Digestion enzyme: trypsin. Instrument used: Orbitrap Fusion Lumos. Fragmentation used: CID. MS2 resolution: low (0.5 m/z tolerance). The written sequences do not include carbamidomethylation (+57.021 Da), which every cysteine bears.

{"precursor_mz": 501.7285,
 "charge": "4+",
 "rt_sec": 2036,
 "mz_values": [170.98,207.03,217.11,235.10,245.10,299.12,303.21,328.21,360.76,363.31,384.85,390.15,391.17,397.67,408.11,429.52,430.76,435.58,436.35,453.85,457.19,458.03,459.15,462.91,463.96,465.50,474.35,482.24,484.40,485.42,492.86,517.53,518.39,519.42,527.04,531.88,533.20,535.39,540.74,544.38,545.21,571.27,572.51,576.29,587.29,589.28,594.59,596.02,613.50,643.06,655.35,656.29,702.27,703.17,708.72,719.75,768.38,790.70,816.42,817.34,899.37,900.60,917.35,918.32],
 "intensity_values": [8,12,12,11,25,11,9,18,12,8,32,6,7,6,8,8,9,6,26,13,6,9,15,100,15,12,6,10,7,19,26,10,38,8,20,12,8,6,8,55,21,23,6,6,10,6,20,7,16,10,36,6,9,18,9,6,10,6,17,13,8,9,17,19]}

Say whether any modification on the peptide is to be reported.
Yep: oxidation on M10.

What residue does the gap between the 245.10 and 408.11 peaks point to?
Between the peaks lies a gap of 163.01, matching tyrosine (Y), for which the residue mass is 163.06.

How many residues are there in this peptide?
The peptide is 16 residues long.

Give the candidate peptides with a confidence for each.
1. FPYYMNTYGM[Oxidation]HTIHGR | 99%

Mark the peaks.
{"462.91": "y8^2", "544.38": "y9^2", "245.10": "b2", "571.27": "b4", "816.42": "b6", "917.35": "b7", "360.76": "y6^2", "531.88": "b8-H2O^2", "217.11": "a2", "482.24": "y4", "643.06": "b10^2 or y11-H2O^2", "702.27": "b5", "899.37": "b7-H2O", "408.11": "b3", "540.74": "b8^2", "363.31": "y9^3", "390.15": "b3-H2O", "535.39": "y9-H2O^2"}

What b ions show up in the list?
b2, b3, b4, b5, b6, b7 and b8.

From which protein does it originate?
2-oxoglutarate ferredoxin oxidoreductase subunit beta (H641_09255, U1GE20), residues 83 to 98; number of other genes with the same peptide: 1.